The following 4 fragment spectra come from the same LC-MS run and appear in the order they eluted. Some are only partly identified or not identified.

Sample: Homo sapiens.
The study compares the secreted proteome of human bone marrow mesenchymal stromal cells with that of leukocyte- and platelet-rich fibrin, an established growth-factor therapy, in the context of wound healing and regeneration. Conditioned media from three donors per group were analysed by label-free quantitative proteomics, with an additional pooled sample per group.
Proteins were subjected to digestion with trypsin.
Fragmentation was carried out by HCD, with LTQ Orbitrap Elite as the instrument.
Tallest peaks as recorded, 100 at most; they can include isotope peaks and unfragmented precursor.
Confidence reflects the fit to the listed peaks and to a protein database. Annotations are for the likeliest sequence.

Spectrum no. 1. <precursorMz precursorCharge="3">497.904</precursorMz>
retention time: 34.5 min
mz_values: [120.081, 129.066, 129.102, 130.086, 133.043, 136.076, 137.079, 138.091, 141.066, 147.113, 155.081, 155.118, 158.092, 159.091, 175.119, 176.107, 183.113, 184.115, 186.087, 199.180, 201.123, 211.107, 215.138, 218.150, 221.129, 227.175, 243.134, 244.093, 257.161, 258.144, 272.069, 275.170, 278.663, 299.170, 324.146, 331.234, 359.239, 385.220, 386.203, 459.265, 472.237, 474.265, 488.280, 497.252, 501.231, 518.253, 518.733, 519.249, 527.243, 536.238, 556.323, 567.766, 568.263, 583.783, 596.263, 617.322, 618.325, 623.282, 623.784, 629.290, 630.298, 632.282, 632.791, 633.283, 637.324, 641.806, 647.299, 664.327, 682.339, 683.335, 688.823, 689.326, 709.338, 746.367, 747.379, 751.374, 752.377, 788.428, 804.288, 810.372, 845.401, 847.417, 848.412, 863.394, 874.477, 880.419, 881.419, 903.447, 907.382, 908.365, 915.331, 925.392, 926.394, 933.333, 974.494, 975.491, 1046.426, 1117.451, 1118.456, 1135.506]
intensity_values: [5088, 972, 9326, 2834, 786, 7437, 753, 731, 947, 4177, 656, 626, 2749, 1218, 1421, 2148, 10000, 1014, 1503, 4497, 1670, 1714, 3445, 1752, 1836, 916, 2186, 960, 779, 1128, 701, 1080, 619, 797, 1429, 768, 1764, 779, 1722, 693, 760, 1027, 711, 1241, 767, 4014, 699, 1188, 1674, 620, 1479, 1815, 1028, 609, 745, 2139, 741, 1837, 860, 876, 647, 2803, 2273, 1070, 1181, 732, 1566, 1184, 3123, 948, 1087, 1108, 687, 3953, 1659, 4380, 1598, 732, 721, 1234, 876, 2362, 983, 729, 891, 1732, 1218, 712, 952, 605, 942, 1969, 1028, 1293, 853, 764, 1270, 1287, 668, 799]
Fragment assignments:
mz,ion
147.113,y1 +K
275.170,y2 +Q
138.091,y2^2
518.253,y4 +DQ
647.299,y5 +E
810.372,y6 +Y
925.392,y7 +D
527.243,y8^2 +K
583.783,y9^2 +L
211.107,b2 +[-18.0106]-EV
682.339,b6
845.401,b7 +Y
129.102,y1-18
130.086,y1-17
257.161,y2-18
258.144,y2-17
385.220,y3-18
386.203,y3-17
501.231,y4-17
629.290,y5-18
907.382,y7-18
908.365,y7-17
518.733,y8-17^2
632.282,y10-18^2
664.327,b6-18
536.238,b9-18^2
183.113,a2
472.237,int. DLKD
136.076,imm. Y
137.079,imm. Y isotope
184.115,a2 isotope
630.298,y5-18 isotope
926.394,y7 isotope
Peptide: [-18.0106]-EVDLKDYEDQQK
Probability correct: 0.70
Other candidates: nothing close
Measured neutral mass: 1490.690 Da

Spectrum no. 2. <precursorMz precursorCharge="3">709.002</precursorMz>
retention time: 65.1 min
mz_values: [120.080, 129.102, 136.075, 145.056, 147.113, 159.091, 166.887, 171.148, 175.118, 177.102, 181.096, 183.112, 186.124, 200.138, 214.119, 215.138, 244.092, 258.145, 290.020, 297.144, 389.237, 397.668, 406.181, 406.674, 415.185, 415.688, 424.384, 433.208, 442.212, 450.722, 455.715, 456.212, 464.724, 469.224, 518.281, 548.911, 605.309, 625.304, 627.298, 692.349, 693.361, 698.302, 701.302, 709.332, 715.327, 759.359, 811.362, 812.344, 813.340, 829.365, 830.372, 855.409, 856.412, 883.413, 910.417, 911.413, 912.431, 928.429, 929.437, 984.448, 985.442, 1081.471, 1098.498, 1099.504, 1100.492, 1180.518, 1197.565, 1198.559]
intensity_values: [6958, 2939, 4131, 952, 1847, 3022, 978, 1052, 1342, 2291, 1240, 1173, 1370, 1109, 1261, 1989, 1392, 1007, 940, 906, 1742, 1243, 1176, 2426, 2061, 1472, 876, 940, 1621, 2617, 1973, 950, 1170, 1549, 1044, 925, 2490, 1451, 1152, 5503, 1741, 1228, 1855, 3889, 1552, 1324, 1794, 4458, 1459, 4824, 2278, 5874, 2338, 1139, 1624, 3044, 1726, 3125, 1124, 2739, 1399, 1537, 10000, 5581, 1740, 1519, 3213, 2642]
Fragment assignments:
mz,ion
147.113,y1 +K
389.237,y3 +LE
518.281,y4 +E
605.309,y5 +S
692.349,y6 +S
855.409,y7 +Y
984.448,y8 +E
1098.498,y9 +N
1197.565,y10 +V
715.327,b6
829.365,b7 +N
415.185,b7^2
928.429,b8 +V
464.724,b8^2
129.102,y1-18
258.145,y2-18
1081.471,y9-17
1180.518,y10-17
698.302,b6-17
811.362,b7-18
812.344,b7-17
406.181,b7-18^2
406.674,b7-17^2
910.417,b8-18
911.413,b8-17
455.715,b8-18^2
627.298,b11-17^2
200.138,a2
186.124,int. NV-28
214.119,int. NV
244.092,int. EN
136.075,imm. Y
415.688,b7^2 isotope
813.340,b7-17 isotope
830.372,b7 isotope
856.412,y7 isotope
929.437,b8 isotope
1099.504,y9 isotope
1198.559,y10 isotope
Peptide: QVKDN[+0.9840]ENVVNEYSSELEK
Probability correct: 0.55
Other candidates: Q[+0.9840]VKDNENVVNEYSSELEK [0.40]
From protein: Fibrinogen beta chain (FGB, P02675)
Protein positions: 161-178
Measured neutral mass: 2123.984 Da

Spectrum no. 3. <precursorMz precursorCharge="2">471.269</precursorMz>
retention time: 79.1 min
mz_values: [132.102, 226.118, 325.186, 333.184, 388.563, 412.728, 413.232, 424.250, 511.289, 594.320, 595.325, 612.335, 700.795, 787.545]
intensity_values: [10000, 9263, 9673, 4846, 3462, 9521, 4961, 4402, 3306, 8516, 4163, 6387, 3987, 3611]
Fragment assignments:
mz,ion
132.102,y1 +L
325.186,b3 +VPQ
424.250,b4 +V
511.289,b5 +S
612.335,b6 +T
594.320,b6-18
226.118,int. PQ
595.325,b6-18 isotope
Peptide: VPQVSTPTL
Probability correct: 0.95
Other candidates: nothing close
Theoretical neutral mass: 940.5229 Da
Measured neutral mass: 940.523 Da
Order not shown by the fragments: V1-Q3, P7-T8

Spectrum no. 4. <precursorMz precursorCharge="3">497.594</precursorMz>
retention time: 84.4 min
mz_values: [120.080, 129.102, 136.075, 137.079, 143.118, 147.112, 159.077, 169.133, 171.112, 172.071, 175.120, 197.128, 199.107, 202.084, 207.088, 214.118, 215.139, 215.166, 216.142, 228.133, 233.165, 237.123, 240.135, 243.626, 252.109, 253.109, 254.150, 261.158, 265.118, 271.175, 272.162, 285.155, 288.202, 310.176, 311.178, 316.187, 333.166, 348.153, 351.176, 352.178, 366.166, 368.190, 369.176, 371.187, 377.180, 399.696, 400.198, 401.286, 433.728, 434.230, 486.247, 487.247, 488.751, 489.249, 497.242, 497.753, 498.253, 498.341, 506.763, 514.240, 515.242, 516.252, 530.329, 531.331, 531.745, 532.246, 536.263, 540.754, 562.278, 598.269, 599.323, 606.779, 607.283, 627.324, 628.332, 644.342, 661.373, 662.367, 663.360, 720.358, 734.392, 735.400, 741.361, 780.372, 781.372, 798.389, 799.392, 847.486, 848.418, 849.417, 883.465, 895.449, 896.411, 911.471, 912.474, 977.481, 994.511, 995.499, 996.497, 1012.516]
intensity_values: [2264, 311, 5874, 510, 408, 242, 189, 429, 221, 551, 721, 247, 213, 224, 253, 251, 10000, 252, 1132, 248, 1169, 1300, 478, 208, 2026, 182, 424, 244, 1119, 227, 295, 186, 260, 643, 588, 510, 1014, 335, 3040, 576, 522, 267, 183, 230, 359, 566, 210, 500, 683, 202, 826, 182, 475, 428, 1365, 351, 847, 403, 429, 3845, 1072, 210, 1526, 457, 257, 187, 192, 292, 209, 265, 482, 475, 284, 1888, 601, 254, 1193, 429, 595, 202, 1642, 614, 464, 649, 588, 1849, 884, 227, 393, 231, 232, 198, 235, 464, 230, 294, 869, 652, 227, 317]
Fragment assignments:
mz,ion
215.139,y2 +PV
316.187,y3 +T
252.109,b2 +HN
351.176,b3 +V
514.240,b4 +Y
627.324,b5 +I
741.361,b6 +N
371.187,b6^2
798.389,b7 +G
399.696,b7^2
911.471,b8 +I
1012.516,b9 +T
506.763,b9^2
197.128,y2-18
333.166,b3-18
780.372,b7-18
994.511,b9-18
995.499,b9-17
486.247,a4
143.118,int. GI-28
171.112,int. GI
172.071,int. NG
199.107,int. TP
214.118,int. NV
228.133,int. IN
237.123,int. TY-28
254.150,int. GIT-18
265.118,int. TY
272.162,int. GIT
285.155,int. ING
348.153,int. TYT-18
366.166,int. TYT
377.180,int. NVY
136.075,imm. Y
137.079,imm. Y isotope
216.142,y2 isotope
253.109,b2 isotope
352.178,b3 isotope
400.198,b7^2 isotope
487.247,a4 isotope
515.242,b4 isotope
628.332,b5 isotope
781.372,b7-18 isotope
799.392,b7 isotope
912.474,b8 isotope
996.497,b9-17 isotope
Peptide: HNVYINGITYTPV
Probability correct: 0.99
Other candidates: nothing close
Theoretical neutral mass: 1489.7565 Da
From protein: Alpha-2-macroglobulin (A2M, P01023)
Protein positions: 646-658
Measured neutral mass: 1489.760 Da
Order not shown by the fragments: H1-N2, P12-V13